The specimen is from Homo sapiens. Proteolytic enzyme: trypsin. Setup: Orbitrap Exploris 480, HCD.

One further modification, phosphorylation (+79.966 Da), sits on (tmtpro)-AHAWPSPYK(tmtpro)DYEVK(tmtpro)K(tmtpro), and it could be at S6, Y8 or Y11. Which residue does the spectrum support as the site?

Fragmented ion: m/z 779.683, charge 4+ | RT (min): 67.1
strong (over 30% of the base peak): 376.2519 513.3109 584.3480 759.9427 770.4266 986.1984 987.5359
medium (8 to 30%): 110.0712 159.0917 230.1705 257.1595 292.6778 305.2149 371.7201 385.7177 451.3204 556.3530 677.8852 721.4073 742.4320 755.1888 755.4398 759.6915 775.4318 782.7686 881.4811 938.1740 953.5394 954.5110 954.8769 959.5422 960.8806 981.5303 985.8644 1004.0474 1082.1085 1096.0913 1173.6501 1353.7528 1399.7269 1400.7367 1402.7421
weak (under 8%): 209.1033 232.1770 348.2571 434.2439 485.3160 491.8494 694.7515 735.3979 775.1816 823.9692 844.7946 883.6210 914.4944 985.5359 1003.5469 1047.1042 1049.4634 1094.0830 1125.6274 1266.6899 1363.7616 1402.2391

The observation of y5++ at 677.8852, y6++ at 735.3979 and b10++ at 881.4811 is consistent with Y11 and inconsistent with Y8. A fit to y5++ at 677.8852, y9+++ at 721.4073 and b10++ at 881.4811 is obtained with Y11 and not with S6. The position is Y11, as in (tmtpro)-AHAWPSPYK(tmtpro)DY(ph)EVK(tmtpro)K(tmtpro).

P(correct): 99%
Annotation:
584.35  b3
770.43  b4
513.31  b2
376.25  b1
775.43  precursor-NH3++++
782.77  y11+++
385.72  b4++
451.32  y1
1173.65  y11++
742.43  a4
159.09  imm(W)
305.21  tag ion
755.44  precursor-H3PO4++++ isotope
721.41  y9+++
257.16  b2++
110.07  imm(H)
677.89  y5++
881.48  b10++
292.68  b3++
556.35  a3
755.19  precursor-H3PO4++++
954.51  b6
485.32  a2
775.18  precursor-H2O++++
844.79  y12+++
434.24  b5++
348.26  a1
883.62  y2
209.10  int HA
735.40  y6++
1266.69  y12++
823.97  b9++
491.85  y3++